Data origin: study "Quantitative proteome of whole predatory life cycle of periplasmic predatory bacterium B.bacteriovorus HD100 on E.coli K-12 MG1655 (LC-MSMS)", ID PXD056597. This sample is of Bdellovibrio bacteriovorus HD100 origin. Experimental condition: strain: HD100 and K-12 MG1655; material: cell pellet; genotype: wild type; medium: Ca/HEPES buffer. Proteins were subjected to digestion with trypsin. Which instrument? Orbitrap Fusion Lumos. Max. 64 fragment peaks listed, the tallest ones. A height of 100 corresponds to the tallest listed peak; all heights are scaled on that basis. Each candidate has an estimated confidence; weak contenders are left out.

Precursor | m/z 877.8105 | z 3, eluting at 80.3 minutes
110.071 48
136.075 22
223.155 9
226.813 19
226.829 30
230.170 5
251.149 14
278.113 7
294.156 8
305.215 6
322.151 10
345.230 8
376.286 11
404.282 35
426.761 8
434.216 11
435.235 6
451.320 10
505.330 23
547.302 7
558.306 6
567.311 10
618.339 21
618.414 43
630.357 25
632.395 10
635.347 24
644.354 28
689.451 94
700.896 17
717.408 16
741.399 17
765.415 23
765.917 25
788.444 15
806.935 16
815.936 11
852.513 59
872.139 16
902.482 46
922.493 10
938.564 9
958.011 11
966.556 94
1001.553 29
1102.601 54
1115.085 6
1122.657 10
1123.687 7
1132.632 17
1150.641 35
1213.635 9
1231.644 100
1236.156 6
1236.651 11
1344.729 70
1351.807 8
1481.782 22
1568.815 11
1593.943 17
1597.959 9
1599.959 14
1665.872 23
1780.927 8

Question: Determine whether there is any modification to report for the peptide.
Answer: Yes. Modification list: a TMTpro tag on the N-terminus.

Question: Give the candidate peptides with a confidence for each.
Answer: (tmtpro)-VTLAYNPSHLETVNAVALGMAR
Confidence: 0.99
Not ruled out: none

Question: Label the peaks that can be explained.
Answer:
y4 434.216
y5 +L 547.302
y6 +A 618.339
y7 +V 717.408
y8 +A 788.444
y9 +N 902.482
y10 +V 1001.553
y11 +T 1102.601
y12 +E 1231.644
y13 +L 1344.729
y14 +H 1481.782
y14^2 741.399
y15 +S 1568.815
y16 +P 1665.872
b1 +(tmtpro)-V 404.282
b2 +T 505.330
b3 +L 618.414
b4 +A 689.451
b5 +Y 852.513
b6 +N 966.556
b8 +PS 1150.641
b9^2 +H 644.354
b10^2 +L 700.896
b11^2 +E 765.415
b12^2 +T 815.936
b14^2 +VN 922.493
b15^2 +A 958.011
y12-18 1213.635
b8-18 1132.632
b9-18^2 635.347
b12-18^2 806.935
a1 376.286
a6 938.564
precursor-17^3 872.139
internal-HL-28 223.155
internal-HL 251.149
internal-YN 278.113
internal-PSH 322.151
internal-PSHL 435.235
immonium H 110.071
immonium Y 136.075
whole tag 305.215
b11^2 iso1 765.917

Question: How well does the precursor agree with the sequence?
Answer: m/z (calc) = 877.8131; error = -3.0 ppm.